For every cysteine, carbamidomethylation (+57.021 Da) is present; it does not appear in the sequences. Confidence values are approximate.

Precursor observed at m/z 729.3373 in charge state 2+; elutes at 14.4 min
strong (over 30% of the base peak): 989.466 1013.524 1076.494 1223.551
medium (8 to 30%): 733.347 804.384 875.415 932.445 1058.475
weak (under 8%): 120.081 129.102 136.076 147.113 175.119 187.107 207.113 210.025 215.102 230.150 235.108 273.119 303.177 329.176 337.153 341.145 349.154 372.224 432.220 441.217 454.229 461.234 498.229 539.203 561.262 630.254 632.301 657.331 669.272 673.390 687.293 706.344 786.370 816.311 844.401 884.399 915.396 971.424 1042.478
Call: YAFSGGAATAEEQR - confident
Monoisotopic mass: 1456.6583 Da | Mass error: +1.2 ppm | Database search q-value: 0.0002 | Measured neutral mass: 1456.660 Da | Stretches of unproven order: Y1-A2
Fragment assignments: F immonium (120.081), Y immonium (136.076), y1+ (175.119), a2+ (207.113), b2+ (235.108), int SGGA (273.119), y2+ (303.177), int FSGG (349.154), y3+ (432.220), y4+ (561.262), y5+ (632.301), y6+ (733.347), y7-H2O+ (786.370), y7+ (804.384), y8+ (875.415), y9+ (932.445), y10+ (989.466), y11+ (1076.494)

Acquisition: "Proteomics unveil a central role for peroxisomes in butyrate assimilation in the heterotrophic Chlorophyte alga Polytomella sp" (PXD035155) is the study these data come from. The sample was sourced from Polytomella sp. SAG 198.80. Sample details: strain: SAG 198.80; material: cells; medium: HBP medium with butyrate (1 gC/L); time: exponential growth phase. The sample was digested using trypsin. Instrument | Q Exactive HF.